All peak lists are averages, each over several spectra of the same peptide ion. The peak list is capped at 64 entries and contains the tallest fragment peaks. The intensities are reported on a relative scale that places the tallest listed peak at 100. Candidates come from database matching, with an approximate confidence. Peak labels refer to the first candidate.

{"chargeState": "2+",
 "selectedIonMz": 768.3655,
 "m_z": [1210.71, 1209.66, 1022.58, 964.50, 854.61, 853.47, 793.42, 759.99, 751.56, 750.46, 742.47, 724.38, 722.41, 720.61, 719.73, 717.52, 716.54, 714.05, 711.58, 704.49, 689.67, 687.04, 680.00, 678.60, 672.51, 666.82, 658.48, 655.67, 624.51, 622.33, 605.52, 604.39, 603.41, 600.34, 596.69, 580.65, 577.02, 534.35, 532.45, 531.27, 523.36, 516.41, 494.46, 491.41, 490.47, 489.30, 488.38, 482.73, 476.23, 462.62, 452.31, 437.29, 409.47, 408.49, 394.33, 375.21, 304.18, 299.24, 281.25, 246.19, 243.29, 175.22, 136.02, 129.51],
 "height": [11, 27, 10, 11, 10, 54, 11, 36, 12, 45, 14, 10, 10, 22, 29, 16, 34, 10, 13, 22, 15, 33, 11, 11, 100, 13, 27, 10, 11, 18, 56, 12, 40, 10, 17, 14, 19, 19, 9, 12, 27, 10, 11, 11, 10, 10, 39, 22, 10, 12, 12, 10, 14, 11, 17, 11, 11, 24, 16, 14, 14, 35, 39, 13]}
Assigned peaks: 175.22 is y1 +R, 304.18 is y2 +E, 488.38 is y4 +AI, 603.41 is y5 +D, 716.54 is y6 +I, 853.47 is y7 +H, 491.41 is y8^2 +Q, 577.02 is y10^2 +GN, 1209.66 is y11 +G, 605.52 is y11^2, 687.04 is y12^2 +Y, 299.24 is a2, 489.30 is y4 13C, 604.39 is y5 13C, 717.52 is y6 13C, 854.61 is y7 13C, 1210.71 is y11 13C
Putative IDs:
1) YYGGNQHIDAIER (near certain, 99%)
Modifications: none
Order not shown by the fragments: G4-N5, A10-I11

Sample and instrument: This sample is of Zea mays origin. Acquired with HCD fragmentation. Fragment masses are of low resolution, good to about 0.5 m/z.